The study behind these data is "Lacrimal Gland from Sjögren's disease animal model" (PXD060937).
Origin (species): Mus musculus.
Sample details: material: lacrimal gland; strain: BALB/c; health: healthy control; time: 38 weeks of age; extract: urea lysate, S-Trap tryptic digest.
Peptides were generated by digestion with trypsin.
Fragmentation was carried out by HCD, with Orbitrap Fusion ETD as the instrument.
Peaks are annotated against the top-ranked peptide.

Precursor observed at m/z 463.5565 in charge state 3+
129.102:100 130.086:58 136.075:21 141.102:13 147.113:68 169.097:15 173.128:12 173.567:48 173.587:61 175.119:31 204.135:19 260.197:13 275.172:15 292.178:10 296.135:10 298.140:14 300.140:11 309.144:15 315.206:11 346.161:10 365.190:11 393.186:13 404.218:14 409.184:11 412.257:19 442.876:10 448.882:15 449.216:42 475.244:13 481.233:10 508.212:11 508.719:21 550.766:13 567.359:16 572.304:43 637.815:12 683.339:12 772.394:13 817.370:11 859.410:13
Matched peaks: 147.113 [y1 +K], 204.135 [y2 +G], 275.172 [y3 +A], 404.218 [y4 +E], 475.244 [y5 +A], 572.304 [y6 +P], 772.394 [y8 +AE], 859.410 [y9 +S], 393.186 [b4], 309.144 [b6^2 +HS], 817.370 [b8 +AE], 409.184 [b8^2], 129.102 [y1-H2O], 130.086 [y1-NH3], 683.339 [y7-H2O], 300.140 [b6-H2O^2], 296.135 [int(SAH)], 298.140 [int(AEP)], 346.161 [int(AHH)]
Peptide candidates:
1. PSAHHSAEPAEAGK - 0.99
PTMs: none
Monoisotopic mass: 1387.6480 Da
Share of listed intensity explained: 53%
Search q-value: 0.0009
From protein: Methyl-CpG-binding protein 2 (Mecp2, Q9Z2D6)
Observed mass: 1387.648 Da
Peptide ends: one end was not made by the enzyme
Residues the ladder does not order: P1-H4, A7-E8